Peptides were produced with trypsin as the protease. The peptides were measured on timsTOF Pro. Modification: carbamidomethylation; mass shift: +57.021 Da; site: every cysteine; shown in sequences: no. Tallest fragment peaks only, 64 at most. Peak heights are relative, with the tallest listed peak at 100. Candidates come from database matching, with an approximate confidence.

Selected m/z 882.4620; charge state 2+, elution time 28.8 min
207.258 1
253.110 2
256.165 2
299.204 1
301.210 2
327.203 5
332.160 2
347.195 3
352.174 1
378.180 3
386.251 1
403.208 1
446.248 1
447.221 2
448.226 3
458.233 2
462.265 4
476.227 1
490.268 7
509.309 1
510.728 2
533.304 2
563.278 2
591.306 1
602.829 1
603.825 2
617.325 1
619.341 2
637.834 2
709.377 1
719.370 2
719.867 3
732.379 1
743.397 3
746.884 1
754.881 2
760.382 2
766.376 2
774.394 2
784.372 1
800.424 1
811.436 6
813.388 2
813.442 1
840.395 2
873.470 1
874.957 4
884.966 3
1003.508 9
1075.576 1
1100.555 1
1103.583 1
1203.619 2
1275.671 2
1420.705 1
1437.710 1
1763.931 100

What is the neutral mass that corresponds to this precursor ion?
Taking the proton mass 1.00728 off the m/z and then multiplying by 2 gives 1762.909 Da.

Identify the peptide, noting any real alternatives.
AALAYATVGSNRLEEAK, probability 0.90

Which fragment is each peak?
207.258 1 unassigned
253.110 2 unassigned
256.165 2 b3
299.204 1 a4
301.210 2 unassigned
327.203 5 b4
332.160 2 unassigned
347.195 3 y3
352.174 1 unassigned
378.180 3 unassigned
386.251 1 unassigned
403.208 1 unassigned
446.248 1 unassigned
447.221 2 unassigned
448.226 3 unassigned
458.233 2 y4-H2O
462.265 4 unassigned
476.227 1 y4
490.268 7 b5
509.309 1 unassigned
510.728 2 unassigned
533.304 2 unassigned
563.278 2 unassigned
591.306 1 unassigned
602.829 1 unassigned
603.825 2 unassigned
617.325 1 unassigned
619.341 2 unassigned
637.834 2 y12++
709.377 1 b14++
719.370 2 y13++
719.867 3 unassigned
732.379 1 unassigned
743.397 3 b8-H2O
746.884 1 unassigned
754.881 2 y14++
760.382 2 unassigned
766.376 2 unassigned
774.394 2 unassigned
784.372 1 unassigned
800.424 1 b9-H2O
811.436 6 y15++
813.388 2 unassigned
813.442 1 unassigned
840.395 2 unassigned
873.470 1 p-H2O++
874.957 4 unassigned
884.966 3 unassigned
1003.508 9 y9
1075.576 1 unassigned
1100.555 1 unassigned
1103.583 1 unassigned
1203.619 2 y11
1275.671 2 unassigned
1420.705 1 y13-NH3
1437.710 1 y13
1763.931 100 p

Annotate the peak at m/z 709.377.
The ion b14++ accounts for m/z 709.377: the first 14 residues (AALAYATVGSNRLE), charge 2+.